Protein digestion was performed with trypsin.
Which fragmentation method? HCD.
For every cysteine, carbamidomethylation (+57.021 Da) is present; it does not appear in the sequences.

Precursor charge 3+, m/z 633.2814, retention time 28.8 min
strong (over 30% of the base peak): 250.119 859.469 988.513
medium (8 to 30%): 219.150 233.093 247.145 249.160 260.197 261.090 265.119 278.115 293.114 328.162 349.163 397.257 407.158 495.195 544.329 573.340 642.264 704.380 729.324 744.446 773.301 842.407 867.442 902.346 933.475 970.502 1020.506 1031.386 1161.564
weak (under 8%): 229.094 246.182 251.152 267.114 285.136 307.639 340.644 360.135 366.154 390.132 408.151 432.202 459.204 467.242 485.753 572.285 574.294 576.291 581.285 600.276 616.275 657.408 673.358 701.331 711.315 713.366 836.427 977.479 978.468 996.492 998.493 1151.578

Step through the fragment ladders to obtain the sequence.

The precursor has m/z 633.2814 and charge 3+, which gives a neutral mass of 1896.822 Da.

In the y series, reading runs from the C-terminus and begins at water plus a proton (19.018):
y2 246.182: +227.164 = a gap that may be K + V (this step gives no order)
y ion 573.340: +327.158 = unidentified residues
y ion 704.380: +131.040 = M
y ion 867.442: +163.062 = Y
y ion 996.492: +129.050 = E
Remainder from the last y ion to MH+: 901.34 = unidentified residues

With a proton (1.007) as the starting point, the b ladder from the N-terminus reads:
b2 229.094: +228.087 = a gap that may be M + P, or N + N (this step gives no order)
b3 366.154: +137.060 = H
b4 495.195: +129.041 = E
b5 642.264: +147.069 = F
b6 773.301: +131.037 = M
b7 902.346: +129.045 = E
b8 1031.386: +129.040 = E

From these steps alone: [228.087]HEFMEEYM[327.158][227.164].

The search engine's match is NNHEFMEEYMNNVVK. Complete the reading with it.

- NN: calculated 228.086, observed 228.087
- NNV: calculated 327.154, observed 327.158
- VK: calculated 227.163, observed 227.164
The whole peptide comes to 1896.813 Da, against 1896.822 measured.

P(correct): 99%
Assigned peaks:
229.094: b2
246.182: y2
328.162: internal-NNV
360.135: internal-MNN
366.154: b3
390.132: internal-MEE
459.204: internal-MNNV
495.195: b4
573.340: y5
642.264: b5
704.380: y6
773.301: b6
867.442: y7
902.346: b7
978.468: y8-H2O
996.492: y8
1031.386: b8
Apparently also in the isolation window: NYEDSLFHIK (2+, m/z 633.31): y2 260.197, b2 278.115, y3 397.257, b3 407.158, y4 544.329, y5 657.408, y6 744.446, y7 859.469, y8 988.513, y9 1151.578